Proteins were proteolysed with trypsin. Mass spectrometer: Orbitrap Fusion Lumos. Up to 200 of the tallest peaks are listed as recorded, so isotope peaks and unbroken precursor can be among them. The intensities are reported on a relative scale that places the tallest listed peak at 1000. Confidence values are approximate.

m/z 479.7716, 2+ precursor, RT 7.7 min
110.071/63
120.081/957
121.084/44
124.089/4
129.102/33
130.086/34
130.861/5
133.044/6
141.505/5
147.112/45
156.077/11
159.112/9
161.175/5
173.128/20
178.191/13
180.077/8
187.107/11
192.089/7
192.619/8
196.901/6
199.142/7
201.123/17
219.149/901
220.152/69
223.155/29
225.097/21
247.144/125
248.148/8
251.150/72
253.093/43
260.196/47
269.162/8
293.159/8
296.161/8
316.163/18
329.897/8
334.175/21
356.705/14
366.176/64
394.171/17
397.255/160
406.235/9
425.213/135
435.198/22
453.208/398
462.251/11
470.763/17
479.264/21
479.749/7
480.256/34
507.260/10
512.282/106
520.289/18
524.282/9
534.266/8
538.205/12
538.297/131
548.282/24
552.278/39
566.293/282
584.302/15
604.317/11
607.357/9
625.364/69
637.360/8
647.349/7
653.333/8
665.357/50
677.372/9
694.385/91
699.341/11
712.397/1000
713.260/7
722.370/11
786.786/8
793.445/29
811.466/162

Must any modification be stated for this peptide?
No.

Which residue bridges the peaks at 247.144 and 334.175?
A gap of 87.031 fits serine (S), residue mass 87.032.

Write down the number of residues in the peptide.
8 residues.

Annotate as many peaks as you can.
mz,ion
110.071,imm(H)
120.081,imm(F)
121.084,imm(F)+i
129.102,y1-H2O
130.086,y1-NH3
147.112,y1
159.112,int. VS-CO
173.128,int. SL-CO
187.107,int. VS
201.123,int. SL
219.149,a2
220.152,a2+i
223.155,int. HI-CO
225.097,int. DH-CO
247.144,b2
248.148,b2+i
251.150,int. HI
253.093,int. DH
260.196,y2
316.163,b3-H2O
334.175,b3
356.705,y6²⁺
366.176,int. LDH
397.255,y3
406.235,y7²⁺
453.208,int. SLDH
470.763,p-H2O²⁺
479.264,int. LDHI
512.282,y4
607.357,y5-H2O
625.364,y5
694.385,y6-H2O
699.341,b6
712.397,y6
811.466,y7

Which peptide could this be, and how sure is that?
  FVSLDHIK, 0.99

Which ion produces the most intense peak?
The m/z 712.397 peak is y6, meaning the last 6 residues (SLDHIK), charge 1+.

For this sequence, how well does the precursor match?
The deviation from the calculated m/z of 479.7715 is +0.3 ppm.

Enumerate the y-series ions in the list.
y1, y2, y3, y4, y5, y6 and y7.